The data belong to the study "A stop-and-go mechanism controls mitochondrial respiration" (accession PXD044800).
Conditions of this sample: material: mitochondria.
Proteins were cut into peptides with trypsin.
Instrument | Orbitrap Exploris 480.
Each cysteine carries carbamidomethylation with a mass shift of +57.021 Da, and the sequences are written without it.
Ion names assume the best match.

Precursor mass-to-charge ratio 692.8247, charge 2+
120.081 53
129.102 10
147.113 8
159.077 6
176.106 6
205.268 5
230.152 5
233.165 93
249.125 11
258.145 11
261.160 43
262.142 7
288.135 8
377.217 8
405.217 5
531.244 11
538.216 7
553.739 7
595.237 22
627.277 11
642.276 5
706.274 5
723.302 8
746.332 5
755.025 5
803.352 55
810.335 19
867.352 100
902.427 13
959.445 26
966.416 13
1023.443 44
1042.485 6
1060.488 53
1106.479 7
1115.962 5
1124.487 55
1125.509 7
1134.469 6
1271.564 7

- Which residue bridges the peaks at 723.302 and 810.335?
  The residue mass of serine (S) is 87.032, which matches the gap of 87.033.

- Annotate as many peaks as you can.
  147.11 (y(1) +K), 262.14 (y(2) +D), 538.22 (y(4) +M[Oxidation]E), 595.24 (y(5) +G), 723.30 (y(6) +Q), 810.34 (y(7) +S), 867.35 (y(8) +G), 966.42 (y(9) +V), 1023.44 (y(10) +G), 1124.49 (y(11) +T), 1271.56 (y(12) +F), 261.16 (b(2) +IF), 129.10 (y(1)-18), 531.24 (y(5)-64), 706.27 (y(6)-17), 746.33 (y(7)-64), 803.35 (y(8)-64), 902.43 (y(9)-64), 959.45 (y(10)-64), 1060.49 (y(11)-64), 553.74 (y(11)-18^2), 627.28 (y(12)-18^2), 1106.48 (b(11)-17), 233.17 (a(2)), 159.08 (int TG), 249.13 (int FT), 258.15 (int TGV), 405.22 (int FTGV), 120.08 (Imm-F)

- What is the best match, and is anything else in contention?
  IFTGVGSQGM[Oxidation]EDK
ID confidence: 0.99

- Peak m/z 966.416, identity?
  The peak at m/z 966.416 is assigned to y(9), which represents the last 9 residues (VGSQGMEDK), charge 1+.

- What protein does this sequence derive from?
  Uncharacterized protein YNR040W (YNR040W, P53736), residues 161 to 173.